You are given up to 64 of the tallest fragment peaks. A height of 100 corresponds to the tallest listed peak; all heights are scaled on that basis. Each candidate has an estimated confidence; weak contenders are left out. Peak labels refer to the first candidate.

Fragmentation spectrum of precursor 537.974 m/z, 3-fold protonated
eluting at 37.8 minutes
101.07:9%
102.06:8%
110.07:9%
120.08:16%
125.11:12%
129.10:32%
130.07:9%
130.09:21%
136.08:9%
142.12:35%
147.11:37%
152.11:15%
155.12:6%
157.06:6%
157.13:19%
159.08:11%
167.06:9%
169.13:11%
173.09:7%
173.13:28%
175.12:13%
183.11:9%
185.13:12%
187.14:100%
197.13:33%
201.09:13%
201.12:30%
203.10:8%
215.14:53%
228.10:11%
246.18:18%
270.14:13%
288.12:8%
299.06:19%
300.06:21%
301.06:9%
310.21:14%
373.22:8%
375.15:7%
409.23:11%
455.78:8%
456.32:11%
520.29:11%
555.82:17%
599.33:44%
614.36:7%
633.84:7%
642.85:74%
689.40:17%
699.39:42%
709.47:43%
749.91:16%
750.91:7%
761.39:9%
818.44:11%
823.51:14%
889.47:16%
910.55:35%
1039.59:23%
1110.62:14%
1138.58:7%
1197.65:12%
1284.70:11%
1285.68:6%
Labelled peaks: 147.11 [y1 +K], 246.18 [y2 +V], 709.47 [y6], 823.51 [y7 +N], 910.55 [y8 +S], 455.78 [y8 2+], 1039.59 [y9 +E], 520.29 [y9 2+], 1110.62 [y10 +A], 555.82 [y10 2+], 1197.65 [y11 +S], 599.33 [y11 2+], 1284.70 [y12 +S], 642.85 [y12 2+], 699.39 [y13 2+ +L], 749.91 [y14 2+ +T], 215.14 [b2 +LT], 129.10 [y1-H2O], 130.09 [y1-NH3], 633.84 [y12-H2O 2+], 197.13 [b2-H2O], 310.21 [b3-H2O], 1138.58 [b11-H2O], 187.14 [a2], 159.08 [internal-SA], 173.09 [internal-AE-CO], 173.13 [internal-LS-CO], 183.11 [internal-LS-H2O], 201.09 [internal-AE], 201.12 [internal-LS], 288.12 [internal-SAE], 375.15 [internal-SSAE], 102.06 [Imm-E]
Top candidate: LTLSSAESNPRPIVK
Certainty: near certain, 99%
PTMs: none; Calculated mass: 1610.8992 Da; Intensity explained: 68%; Source protein: Dynein regulatory complex subunit 7 (DRC7, Q8IY82); Residues: 573-587; Measured neutral mass: 1610.900 Da; Order not fixed by the main ion series: P10-I13

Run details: The sample originates from Homo sapiens. Sample details: material: ejaculated spermatozoa. Enzymatic digestion was performed using trypsin. These are HCD spectra.